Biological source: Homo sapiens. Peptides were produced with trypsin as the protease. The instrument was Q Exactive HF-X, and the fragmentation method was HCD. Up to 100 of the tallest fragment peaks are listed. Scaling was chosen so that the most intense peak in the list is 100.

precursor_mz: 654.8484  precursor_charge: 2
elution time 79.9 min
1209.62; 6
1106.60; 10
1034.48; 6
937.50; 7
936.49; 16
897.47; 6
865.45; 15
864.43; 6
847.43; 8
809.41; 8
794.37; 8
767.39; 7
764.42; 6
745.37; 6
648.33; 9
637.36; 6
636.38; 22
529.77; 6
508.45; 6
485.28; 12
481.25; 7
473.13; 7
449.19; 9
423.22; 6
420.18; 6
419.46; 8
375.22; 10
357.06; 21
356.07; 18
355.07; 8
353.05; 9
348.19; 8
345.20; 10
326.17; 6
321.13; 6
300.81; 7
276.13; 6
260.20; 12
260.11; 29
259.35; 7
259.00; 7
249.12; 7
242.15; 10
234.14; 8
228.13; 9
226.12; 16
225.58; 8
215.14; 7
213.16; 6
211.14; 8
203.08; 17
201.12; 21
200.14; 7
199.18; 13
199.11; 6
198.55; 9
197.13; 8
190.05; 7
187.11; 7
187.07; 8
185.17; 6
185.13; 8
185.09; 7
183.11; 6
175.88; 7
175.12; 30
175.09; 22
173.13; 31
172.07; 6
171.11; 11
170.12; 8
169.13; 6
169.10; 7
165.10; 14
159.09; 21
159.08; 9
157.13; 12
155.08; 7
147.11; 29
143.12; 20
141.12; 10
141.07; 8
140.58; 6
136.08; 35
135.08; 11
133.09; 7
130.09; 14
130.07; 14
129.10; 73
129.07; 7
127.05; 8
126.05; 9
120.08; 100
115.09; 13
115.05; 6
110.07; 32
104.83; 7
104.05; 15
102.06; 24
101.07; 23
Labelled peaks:
y_1 +K 147.11
y_2 +L 260.20
y_3 +D 375.22
y_6 +FEI 764.42
y_8 +AT 936.49
y_10 +GL 1106.60
y_11 +C 1209.62
b_2 +VC 203.08
b_3 +G 260.11
y_1-H2O 129.10
y_1-NH3 130.09
a_2 175.09
internal GLA 242.15
immonium E 102.06
immonium F 120.08
First choice: VCGLATFEIDLK, 0.99
Modifications: none
Precursor mass error: +2.1 ppm
Backbone bonds with an ion: 8 of 11
Source protein: Density-regulated protein (DENR, O43583)
Taxon: Homo sapiens